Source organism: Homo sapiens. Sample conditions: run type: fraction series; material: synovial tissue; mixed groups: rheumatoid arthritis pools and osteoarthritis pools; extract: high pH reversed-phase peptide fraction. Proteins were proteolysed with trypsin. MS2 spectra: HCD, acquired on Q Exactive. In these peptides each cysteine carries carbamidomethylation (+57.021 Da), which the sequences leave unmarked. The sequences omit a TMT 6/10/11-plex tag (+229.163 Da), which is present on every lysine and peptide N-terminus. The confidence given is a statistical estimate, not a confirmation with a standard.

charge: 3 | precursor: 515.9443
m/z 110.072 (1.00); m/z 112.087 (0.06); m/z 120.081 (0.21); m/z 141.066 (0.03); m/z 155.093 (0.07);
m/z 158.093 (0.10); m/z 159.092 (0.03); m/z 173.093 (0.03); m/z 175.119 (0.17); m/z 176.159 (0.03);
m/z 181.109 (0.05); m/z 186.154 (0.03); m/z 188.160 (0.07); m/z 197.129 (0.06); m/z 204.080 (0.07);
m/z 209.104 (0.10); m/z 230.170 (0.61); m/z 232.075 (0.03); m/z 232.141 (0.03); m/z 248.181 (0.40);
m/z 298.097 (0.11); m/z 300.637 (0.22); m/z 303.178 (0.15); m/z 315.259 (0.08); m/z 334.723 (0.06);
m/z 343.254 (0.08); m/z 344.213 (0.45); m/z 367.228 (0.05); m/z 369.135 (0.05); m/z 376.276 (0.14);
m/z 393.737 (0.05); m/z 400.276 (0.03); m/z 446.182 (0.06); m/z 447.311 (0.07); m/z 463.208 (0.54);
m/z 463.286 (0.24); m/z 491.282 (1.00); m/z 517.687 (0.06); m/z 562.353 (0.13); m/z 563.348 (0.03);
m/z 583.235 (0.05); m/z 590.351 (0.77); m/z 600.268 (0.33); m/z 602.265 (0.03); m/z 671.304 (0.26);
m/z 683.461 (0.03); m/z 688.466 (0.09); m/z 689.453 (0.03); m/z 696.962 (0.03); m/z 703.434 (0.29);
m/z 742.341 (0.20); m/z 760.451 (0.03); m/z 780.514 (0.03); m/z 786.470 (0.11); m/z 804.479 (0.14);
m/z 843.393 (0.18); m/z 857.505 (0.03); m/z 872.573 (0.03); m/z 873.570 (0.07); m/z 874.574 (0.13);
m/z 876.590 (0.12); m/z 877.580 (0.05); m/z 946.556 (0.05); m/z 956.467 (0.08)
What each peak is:
175.119,y1
232.141,y2
303.178,y3
463.208,y4
600.268,y5
300.637,y5^2
671.304,y6
742.341,y7
843.393,y8
956.467,y9
344.213,b1
491.282,b2
590.351,b3
703.434,b4
804.479,b5
946.556,b7
158.093,y1-NH3
446.182,y4-NH3
583.235,y5-NH3
786.470,b5-H2O
857.505,b6-H2O
463.286,a2
562.353,a3
173.093,int(TA)
181.109,int(AH-CO)
204.080,int(CA-CO)
209.104,int(AH)
232.075,int(CA)
298.097,int(HC)
369.135,int(AHC)
110.072,H immonium
112.087,R-NH3 immonium
120.081,F immonium
230.170,whole tag
Ranked matches:
  NFVLTAAHCAGR, 0.99
Calculated mass: 1544.8085 Da; Precursor error: +1.7 ppm; Intensity explained: 80%; Cleavages seen: 11 of 11; Protein's organism: Homo sapiens; Precursor neutral mass: 1544.811 Da; Order not fixed by the main ion series: none